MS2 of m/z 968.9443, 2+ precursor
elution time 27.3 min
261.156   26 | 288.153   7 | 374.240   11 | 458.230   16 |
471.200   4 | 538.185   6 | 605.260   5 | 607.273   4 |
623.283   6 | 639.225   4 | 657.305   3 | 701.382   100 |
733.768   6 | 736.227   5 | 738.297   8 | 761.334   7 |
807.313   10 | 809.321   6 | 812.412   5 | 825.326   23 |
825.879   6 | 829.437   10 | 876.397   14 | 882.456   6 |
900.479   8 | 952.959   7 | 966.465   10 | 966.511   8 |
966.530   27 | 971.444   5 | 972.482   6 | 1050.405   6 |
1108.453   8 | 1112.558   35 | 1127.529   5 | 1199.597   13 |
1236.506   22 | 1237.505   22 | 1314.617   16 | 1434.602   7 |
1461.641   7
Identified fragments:
261.156,y2 +NK
374.240,y3 +L
701.382,y6 +PTE
829.437,y7 +Q
900.479,y8 +A
1112.558,y10 +PD
1199.597,y11 +S
1314.617,y12 +D
1461.641,y13 +M(+15.99)
288.153,b3 +SVT
738.297,b7
825.326,b8 +S
1108.453,b11 +PDA
1236.506,b12 +Q
1434.602,b14 +PT
812.412,y7-NH3
458.230,b5-H2O
605.260,b6-H2O
761.334,b8-CH4SO
807.313,b8-H2O
1237.505,b12 isotope
Call: SVTSTM(+15.99)DSPDAQPTELNK (firm)
Mods: oxidation on M6
Molecular formula: C78H129N21O34S
Theoretical neutral mass: 1935.8732 Da
Share of listed intensity explained: 72%
Neutral mass: 1935.874 Da
Residues whose order the peaks leave open: S1-T3, S4-T5, P9-D10, P13-T14, N17-K18

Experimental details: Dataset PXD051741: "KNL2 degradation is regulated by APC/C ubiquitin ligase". The sample is from Arabidopsis thaliana. Experimental condition: extract: IgG bead affinity purification, in-gel tryptic digest. The peptides result from digestion with trypsin. These spectra were measured on maXis.